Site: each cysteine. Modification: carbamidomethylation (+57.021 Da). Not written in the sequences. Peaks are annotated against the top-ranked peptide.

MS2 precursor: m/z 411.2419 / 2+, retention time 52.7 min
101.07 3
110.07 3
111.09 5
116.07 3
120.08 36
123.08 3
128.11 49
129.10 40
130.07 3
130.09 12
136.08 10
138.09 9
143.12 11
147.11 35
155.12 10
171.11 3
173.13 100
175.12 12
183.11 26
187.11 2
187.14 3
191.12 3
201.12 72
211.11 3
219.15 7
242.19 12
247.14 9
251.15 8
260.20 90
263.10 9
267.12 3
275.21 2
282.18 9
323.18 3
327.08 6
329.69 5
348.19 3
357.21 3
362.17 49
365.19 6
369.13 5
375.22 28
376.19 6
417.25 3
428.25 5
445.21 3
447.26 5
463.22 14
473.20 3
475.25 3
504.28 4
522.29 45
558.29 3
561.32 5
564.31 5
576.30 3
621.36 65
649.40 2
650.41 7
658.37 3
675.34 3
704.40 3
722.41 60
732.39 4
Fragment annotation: 147.11 [y1]; 260.20 [y2]; 375.22 [y3]; 522.29 [y4]; 621.36 [y5]; 722.41 [y6]; 201.12 [b2]; 447.26 [b4]; 129.10 [y1-H2O]; 130.09 [y1-NH3]; 242.19 [y2-H2O]; 357.21 [y3-H2O]; 504.28 [y4-H2O]; 704.40 [y6-H2O]; 183.11 [b2-H2O]; 282.18 [b3-H2O]; 173.13 [a2]; 219.15 [int. VF-CO]; 247.14 [int. VF]; 263.10 [int. FD]; 348.19 [int. TVF]; 362.17 [int. VFD]; 376.19 [int. FDL]; 463.22 [int. TVFD]; 475.25 [int. VFDL]; 120.08 [F immonium]
Match: VTVFDLK
Estimated probability: 99%
Mods: none | Matched intensity: 77% | Cleavages seen: 6 of 6 | From protein: Periodic tryptophan protein 2 homolog (Pwp2, Q8BU03) | Residues: 37-43 | Species: Mus musculus | Neutral mass: 820.469 Da | Stretches of unproven order: none

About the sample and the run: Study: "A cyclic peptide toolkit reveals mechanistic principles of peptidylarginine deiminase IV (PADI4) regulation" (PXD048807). Derived from Mus musculus. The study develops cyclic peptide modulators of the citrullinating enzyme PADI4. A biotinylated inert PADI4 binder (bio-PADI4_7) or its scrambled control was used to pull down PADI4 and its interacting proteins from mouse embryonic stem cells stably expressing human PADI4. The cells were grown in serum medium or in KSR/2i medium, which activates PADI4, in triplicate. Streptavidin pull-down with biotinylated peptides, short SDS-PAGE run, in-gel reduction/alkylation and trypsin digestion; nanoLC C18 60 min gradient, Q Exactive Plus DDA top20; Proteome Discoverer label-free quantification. The sample: strain: E14 mouse embryonic stem cells; material: cell lysate; genotype: stable expression of human PADI4; extract: cyclic peptide pull-down. Proteolysis: trypsin. The spectra were recorded with HCD fragmentation.